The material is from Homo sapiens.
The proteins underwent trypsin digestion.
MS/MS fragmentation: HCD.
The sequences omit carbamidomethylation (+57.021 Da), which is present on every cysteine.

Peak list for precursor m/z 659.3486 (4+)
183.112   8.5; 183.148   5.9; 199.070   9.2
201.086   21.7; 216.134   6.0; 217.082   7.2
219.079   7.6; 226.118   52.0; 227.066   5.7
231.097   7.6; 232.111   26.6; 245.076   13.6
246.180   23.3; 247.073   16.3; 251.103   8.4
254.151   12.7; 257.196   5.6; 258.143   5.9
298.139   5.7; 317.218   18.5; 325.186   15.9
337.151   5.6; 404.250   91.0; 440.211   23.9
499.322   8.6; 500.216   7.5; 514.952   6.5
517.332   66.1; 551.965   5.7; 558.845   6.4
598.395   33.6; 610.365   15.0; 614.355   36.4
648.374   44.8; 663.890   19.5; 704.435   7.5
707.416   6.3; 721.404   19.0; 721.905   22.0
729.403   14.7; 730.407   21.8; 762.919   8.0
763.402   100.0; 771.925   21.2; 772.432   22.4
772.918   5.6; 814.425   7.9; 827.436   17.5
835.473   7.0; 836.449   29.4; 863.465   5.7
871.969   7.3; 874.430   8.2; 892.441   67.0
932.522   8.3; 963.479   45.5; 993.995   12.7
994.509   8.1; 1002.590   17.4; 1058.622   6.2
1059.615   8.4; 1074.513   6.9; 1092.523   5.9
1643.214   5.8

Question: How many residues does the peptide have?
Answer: Number of residues: 23.

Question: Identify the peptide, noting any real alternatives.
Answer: KKEIVKFEPQVDTEAEDMISAVK (99%)

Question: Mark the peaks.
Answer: y(2) (246.180) | y(3) (317.218) | y(4) (404.250) | y(5) (517.332) | y(6) (648.374) | y(7) (763.402) | y(8) (892.441) | y(9) (963.479) | y(10) (1092.523) | b(2) (257.196) | b(4) (499.322) | b(5) (598.395) | b(8) (1002.590) | b(10)++ (614.355) | b(11)++ (663.890) | b(12)++ (721.404) | b(13)++ (771.925) | b(13)+++ (514.952) | b(14)++ (836.449) | b(15)++ (871.969) | b(17)++ (993.995) | y(8)-H2O (874.430) | y(10)-H2O (1074.513) | b(13)-H2O++ (762.919) | b(14)-H2O++ (827.436) | b(15)-NH3++ (863.465) | internal-DT-H2O (199.070) | internal-EA (201.086) | internal-DT (217.082) | internal-DM-CO (219.079) | internal-PQ (226.118) | internal-ED-H2O (227.066) | internal-TE (231.097) | internal-ED (245.076) | internal-DM (247.073) | internal-KE (258.143) | internal-PQV (325.186) | internal-PQVD (440.211) | b(12)++ M+1 (721.905) | b(13)++ M+1 (772.432)

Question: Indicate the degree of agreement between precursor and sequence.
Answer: The m/z should be 659.3478 in theory, so the error is +1.2 ppm.

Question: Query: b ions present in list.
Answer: b2, b4, b5, b8, b10, b11, b12, b13, b14, b15 and b17.

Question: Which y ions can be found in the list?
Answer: y2, y3, y4, y5, y6, y7, y8, y9 and y10.

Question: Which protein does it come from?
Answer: Tyrosine-protein kinase BAZ1B (BAZ1B, Q9UIG0), residues 821 to 843.